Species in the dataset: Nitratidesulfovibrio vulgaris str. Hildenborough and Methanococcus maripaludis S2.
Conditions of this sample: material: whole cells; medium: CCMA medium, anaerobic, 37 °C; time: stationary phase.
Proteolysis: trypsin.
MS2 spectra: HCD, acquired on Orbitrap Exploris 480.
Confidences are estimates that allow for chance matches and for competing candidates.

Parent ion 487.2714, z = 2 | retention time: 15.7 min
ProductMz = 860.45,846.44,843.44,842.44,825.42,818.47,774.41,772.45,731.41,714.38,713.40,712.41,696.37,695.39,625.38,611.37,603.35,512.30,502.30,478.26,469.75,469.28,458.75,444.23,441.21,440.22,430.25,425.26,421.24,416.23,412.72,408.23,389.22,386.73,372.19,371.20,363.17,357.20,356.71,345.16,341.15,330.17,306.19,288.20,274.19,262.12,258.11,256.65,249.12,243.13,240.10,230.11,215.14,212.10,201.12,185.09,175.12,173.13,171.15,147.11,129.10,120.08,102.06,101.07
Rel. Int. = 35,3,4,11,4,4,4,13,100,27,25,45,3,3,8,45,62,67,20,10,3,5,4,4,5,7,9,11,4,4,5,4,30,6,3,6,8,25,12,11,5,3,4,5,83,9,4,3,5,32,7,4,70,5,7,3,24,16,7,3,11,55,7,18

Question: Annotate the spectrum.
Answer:
| m/z | ion |
|---|---|
| 101.07 | Imm-Q |
| 102.06 | Imm-E |
| 175.12 | y_1 |
| 212.10 | internal-QT-H2O |
| 215.14 | a_2 |
| 230.11 | internal-QT |
| 240.10 | internal-EQ-H2O |
| 243.13 | b_2 |
| 258.11 | internal-EQ |
| 274.19 | y_2 |
| 357.20 | y_6-H2O 2+ |
| 371.20 | b_3 |
| 372.19 | y_3-NH3 |
| 389.22 | y_3 |
| 478.26 | p-H2O 2+ |
| 502.30 | y_4 |
| 603.35 | y_5 |
| 714.38 | y_6-NH3 |
| 731.41 | y_6 |
| 842.44 | y_7-H2O |
| 860.45 | y_7 |

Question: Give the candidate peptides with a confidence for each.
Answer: LEQTIDVR (confidence 99%)